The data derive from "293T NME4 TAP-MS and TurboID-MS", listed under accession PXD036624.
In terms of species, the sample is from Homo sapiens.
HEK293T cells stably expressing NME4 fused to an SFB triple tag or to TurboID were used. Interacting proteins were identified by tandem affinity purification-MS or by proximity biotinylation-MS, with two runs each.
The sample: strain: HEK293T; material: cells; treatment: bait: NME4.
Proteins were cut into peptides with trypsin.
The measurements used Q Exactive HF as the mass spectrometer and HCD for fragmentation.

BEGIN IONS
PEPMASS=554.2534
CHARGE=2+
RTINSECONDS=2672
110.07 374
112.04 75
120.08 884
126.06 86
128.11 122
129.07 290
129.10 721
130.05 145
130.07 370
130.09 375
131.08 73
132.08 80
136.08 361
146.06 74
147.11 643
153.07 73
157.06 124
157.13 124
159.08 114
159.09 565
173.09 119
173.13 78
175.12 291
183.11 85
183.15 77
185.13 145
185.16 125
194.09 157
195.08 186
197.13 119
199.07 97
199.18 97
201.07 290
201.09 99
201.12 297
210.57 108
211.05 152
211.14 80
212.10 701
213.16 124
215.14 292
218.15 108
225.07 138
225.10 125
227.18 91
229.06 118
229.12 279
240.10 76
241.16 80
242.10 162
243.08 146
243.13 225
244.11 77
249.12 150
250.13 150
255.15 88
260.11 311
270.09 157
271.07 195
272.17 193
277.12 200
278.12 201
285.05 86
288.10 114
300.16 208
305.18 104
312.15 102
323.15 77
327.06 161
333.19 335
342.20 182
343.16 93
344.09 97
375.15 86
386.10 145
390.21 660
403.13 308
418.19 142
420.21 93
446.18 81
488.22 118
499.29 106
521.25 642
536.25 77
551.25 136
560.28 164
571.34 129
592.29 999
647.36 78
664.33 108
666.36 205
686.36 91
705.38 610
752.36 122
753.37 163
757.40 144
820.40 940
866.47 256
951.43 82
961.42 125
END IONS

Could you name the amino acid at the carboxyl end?
Lysine, symbol K.

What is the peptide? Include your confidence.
{"[+42.0106]-NMDIAMGWK": "85%"}

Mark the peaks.
129.07 a1+, 129.10 y1-H2O+, 130.09 y1-NH3+, 147.11 y1+, 157.06 b1+, 159.09 immonium W, 260.11 a2+, 270.09 b2-H2O+, 271.07 b2-NH3+, 288.10 b2+, 300.16 internal DIA, 333.19 y2+, 386.10 b3-NH3+, 390.21 y3+, 403.13 b3+, 521.25 y4+, 592.29 y5+, 705.38 y6+, 820.40 y7+

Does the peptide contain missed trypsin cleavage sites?
No missed sites.